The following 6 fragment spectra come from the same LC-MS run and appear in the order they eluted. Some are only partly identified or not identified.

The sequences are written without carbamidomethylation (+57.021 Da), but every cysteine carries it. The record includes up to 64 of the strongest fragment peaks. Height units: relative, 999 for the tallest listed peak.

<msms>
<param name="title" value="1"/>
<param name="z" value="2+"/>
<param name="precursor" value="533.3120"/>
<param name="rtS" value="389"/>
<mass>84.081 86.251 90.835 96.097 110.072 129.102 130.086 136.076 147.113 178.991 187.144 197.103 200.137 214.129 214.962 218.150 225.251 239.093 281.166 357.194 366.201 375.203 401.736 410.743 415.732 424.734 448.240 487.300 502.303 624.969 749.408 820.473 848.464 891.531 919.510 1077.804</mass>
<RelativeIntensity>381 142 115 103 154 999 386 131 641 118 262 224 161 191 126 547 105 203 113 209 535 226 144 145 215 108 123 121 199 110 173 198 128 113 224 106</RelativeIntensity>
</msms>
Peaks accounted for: 84.081 Imm-K-NH3; 110.072 Imm-H; 129.102 y1-H2O; 130.086 y1-NH3; 147.113 y1; 197.103 b2-NH3; 200.137 y2-H2O; 214.129 b2; 218.150 y2; 281.166 b5^2+; 366.201 b7-H2O^2+; 375.203 b7^2+; 415.732 b8-H2O^2+; 424.734 b8^2+; 448.240 b4; 749.408 b7; 820.473 a8; 848.464 b8; 919.510 b9
Best hit: GRPHLSTVAK, 0.99
PTMs: none | Cleavages seen: 6 of 9 | Protein's organism: Aspergillus brasiliensis | Residues the ladder does not order: G1-R2, P3-H4, S6-T7

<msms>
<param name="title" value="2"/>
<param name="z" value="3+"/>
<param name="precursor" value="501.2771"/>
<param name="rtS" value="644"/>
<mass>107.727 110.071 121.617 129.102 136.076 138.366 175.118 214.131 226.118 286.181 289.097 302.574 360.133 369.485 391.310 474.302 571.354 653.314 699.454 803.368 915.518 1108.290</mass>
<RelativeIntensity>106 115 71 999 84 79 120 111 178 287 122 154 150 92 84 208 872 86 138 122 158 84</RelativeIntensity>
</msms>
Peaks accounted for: 175.118 y1; 286.181 y5^2+; 289.097 int CQ; 360.133 int CQA; 474.302 y4; 571.354 y5; 699.454 y6; 803.368 b7; 915.518 y8
Best hit: KCQAVTDKPSVIR, 0.90
PTMs: only the fixed ones | Cleavages seen: 5 of 12 | Protein's organism: Aspergillus brasiliensis | Residues the ladder does not order: K1-V5, T6-D7, S10-I12

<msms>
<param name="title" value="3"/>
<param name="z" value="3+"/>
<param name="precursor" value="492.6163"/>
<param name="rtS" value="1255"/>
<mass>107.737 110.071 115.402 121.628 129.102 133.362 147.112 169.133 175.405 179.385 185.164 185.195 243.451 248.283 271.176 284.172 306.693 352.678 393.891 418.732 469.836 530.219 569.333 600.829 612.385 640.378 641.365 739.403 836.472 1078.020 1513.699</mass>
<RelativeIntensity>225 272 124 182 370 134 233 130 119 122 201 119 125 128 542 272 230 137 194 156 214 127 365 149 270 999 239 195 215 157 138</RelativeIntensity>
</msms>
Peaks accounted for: 110.071 Imm-H; 129.102 y1-H2O; 147.112 y1; 284.172 y2; 418.732 y7^2+; 569.333 b5; 612.385 a6; 640.378 b6; 739.403 y6; 836.472 y7
Best hit: ALREVAPVLNEHK, 0.90
PTMs: none | Cleavages seen: 5 of 12 | Protein's organism: Aspergillus brasiliensis | Residues the ladder does not order: A1-V5, V8-E11

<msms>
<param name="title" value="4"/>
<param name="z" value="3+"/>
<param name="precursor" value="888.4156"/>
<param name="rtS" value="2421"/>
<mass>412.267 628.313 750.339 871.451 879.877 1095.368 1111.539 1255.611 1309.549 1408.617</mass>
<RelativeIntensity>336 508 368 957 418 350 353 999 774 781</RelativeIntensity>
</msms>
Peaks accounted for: 628.313 y13^2+; 871.451 y9; 1255.611 y13; 1309.549 b11; 1408.617 b12
Best hit: ITTAYREDDDEVPASEPEVVGEGGK, 0.60

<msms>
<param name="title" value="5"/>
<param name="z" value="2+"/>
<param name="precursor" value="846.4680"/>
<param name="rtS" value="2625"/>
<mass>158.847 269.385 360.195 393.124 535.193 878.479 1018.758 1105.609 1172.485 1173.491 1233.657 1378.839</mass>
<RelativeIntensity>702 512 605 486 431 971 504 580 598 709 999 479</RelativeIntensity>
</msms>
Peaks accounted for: 360.195 b3; 878.479 y7; 1105.609 y10; 1233.657 y12
Best hit: M(+15.99)VLVGAGGIPHEQLVR, 0.90
PTMs: oxidation on M1 | Cleavages seen: 4 of 15 | Protein's organism: Aspergillus brasiliensis | Residues the ladder does not order: M1-L3, G5-A6, G7-I9, P10-R16

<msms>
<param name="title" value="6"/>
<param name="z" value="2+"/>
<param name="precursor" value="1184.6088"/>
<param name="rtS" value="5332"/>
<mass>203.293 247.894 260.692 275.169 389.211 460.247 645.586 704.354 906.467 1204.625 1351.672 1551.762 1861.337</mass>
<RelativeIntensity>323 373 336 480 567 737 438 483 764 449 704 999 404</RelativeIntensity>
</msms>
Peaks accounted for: 275.169 y3; 389.211 y4; 460.247 y5; 704.354 b6; 906.467 y9; 1204.625 y12; 1551.762 y15
Best hit: KFVDDVLAEFGQIDAFIANAGK, 0.90
PTMs: none | Cleavages seen: 7 of 21 | Protein's organism: Aspergillus brasiliensis | Residues the ladder does not order: K1-V6, A8-F10, G11-I13, D14-I17, A20-K22

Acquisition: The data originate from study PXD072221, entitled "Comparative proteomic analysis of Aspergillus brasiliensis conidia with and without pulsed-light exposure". Derived from Aspergillus brasiliensis CBS 101740. Experimental condition: strain: CBS 101740; material: conidia; treatment: pulsed light; dose: 1.24 J/cm2. The digestion used trypsin. Acquired on Q Exactive HF.